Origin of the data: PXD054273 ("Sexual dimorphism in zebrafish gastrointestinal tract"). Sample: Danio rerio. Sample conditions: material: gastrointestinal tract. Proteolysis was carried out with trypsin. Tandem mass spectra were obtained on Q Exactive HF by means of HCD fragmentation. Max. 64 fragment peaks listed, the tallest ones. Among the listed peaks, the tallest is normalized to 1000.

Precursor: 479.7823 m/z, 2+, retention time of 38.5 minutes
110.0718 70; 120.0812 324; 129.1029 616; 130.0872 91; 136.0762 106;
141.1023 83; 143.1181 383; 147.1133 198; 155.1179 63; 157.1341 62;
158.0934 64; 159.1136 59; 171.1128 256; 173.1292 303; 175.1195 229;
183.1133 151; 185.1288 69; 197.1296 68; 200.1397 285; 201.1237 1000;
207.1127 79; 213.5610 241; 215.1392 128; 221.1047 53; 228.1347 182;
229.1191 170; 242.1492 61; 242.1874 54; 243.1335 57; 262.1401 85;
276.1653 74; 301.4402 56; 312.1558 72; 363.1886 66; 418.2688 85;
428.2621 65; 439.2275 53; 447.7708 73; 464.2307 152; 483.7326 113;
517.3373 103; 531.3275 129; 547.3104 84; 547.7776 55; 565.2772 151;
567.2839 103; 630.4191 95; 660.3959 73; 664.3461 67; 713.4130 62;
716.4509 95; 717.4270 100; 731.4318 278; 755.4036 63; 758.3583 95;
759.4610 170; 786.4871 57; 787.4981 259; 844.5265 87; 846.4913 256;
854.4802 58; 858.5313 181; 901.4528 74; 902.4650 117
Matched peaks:
129.1029	y(1)-H2O
130.0872	y(1)-NH3
147.1133	y(1)
200.1397	a(2)
228.1347	b(2)
363.1886	y(3)
547.3104	y(5)
660.3959	y(6)
731.4318	y(7)
Peptide matches:
  NLALALSEK, 95%
Chemical formula: C42H75N11O14
Monoisotopic mass: 957.5495 Da
Precursor mass error: +0.6 ppm
Intensity explained: 20%
Bond coverage: 5 of 8
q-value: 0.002
Peptide ends: one end was not made by the enzyme
Order not fixed by the main ion series: N1-L2, A5-L6, S7-E8